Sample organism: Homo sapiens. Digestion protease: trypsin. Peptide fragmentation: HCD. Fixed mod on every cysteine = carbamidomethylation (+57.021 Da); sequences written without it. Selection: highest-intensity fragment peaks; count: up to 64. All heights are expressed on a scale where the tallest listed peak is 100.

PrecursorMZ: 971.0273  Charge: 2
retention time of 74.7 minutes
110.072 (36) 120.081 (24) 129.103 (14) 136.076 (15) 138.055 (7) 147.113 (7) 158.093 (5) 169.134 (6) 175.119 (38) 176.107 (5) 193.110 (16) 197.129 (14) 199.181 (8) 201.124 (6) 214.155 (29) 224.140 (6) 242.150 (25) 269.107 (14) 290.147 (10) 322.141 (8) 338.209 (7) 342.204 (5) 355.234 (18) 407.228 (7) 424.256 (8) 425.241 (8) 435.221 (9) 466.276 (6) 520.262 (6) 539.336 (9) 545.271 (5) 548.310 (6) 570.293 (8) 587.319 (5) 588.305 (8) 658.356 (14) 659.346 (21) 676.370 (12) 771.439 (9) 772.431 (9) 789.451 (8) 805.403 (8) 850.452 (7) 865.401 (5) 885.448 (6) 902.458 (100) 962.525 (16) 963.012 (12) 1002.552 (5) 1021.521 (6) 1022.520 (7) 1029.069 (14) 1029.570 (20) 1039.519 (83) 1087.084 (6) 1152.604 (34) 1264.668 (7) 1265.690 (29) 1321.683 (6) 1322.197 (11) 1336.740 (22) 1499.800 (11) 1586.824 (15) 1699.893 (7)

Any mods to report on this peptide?
No modifications to list.

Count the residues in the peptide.
The peptide is 17 residues long.

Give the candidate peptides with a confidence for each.
#1 QLLSYALIHPATTLEDR (0.99)

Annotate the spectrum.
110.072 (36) [imm. H] 120.081 (24) [unassigned] 129.103 (14) [unassigned] 136.076 (15) [imm. Y] 138.055 (7) [unassigned] 147.113 (7) [unassigned] 158.093 (5) [y1-NH3] 169.134 (6) [unassigned] 175.119 (38) [y1] 176.107 (5) [unassigned] 193.110 (16) [unassigned] 197.129 (14) [unassigned] 199.181 (8) [unassigned] 201.124 (6) [internal LS] 214.155 (29) [a2] 224.140 (6) [b2-H2O] 242.150 (25) [b2] 269.107 (14) [unassigned] 290.147 (10) [y2] 322.141 (8) [internal SYA] 338.209 (7) [b3-NH3] 342.204 (5) [unassigned] 355.234 (18) [b3] 407.228 (7) [unassigned] 424.256 (8) [b4-H2O] 425.241 (8) [b4-NH3] 435.221 (9) [internal LSYA] 466.276 (6) [unassigned] 520.262 (6) [y9 2+] 539.336 (9) [unassigned] 545.271 (5) [unassigned] 548.310 (6) [unassigned] 570.293 (8) [unassigned] 587.319 (5) [b5-H2O] 588.305 (8) [b5-NH3] 658.356 (14) [b6-H2O] 659.346 (21) [b6-NH3] 676.370 (12) [b6] 771.439 (9) [b7-H2O] 772.431 (9) [b7-NH3] 789.451 (8) [b7] 805.403 (8) [y7] 850.452 (7) [y15 2+] 865.401 (5) [unassigned] 885.448 (6) [unassigned] 902.458 (100) [y8] 962.525 (16) [p-NH3 2+] 963.012 (12) [unassigned] 1002.552 (5) [unassigned] 1021.521 (6) [y9-H2O] 1022.520 (7) [y9-H2O isotope] 1029.069 (14) [unassigned] 1029.570 (20) [unassigned] 1039.519 (83) [y9] 1087.084 (6) [unassigned] 1152.604 (34) [y10] 1264.668 (7) [unassigned] 1265.690 (29) [y11] 1321.683 (6) [unassigned] 1322.197 (11) [unassigned] 1336.740 (22) [y12] 1499.800 (11) [y13] 1586.824 (15) [y14] 1699.893 (7) [y15]

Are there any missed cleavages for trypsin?
None present.

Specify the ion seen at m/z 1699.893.
The peak at m/z 1699.893 comes from y15, that is, the last 15 residues (LSYALIHPATTLEDR), charge 1+.

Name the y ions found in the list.
y1, y2, y7, y8, y9, y10, y11, y12, y13, y14 and y15.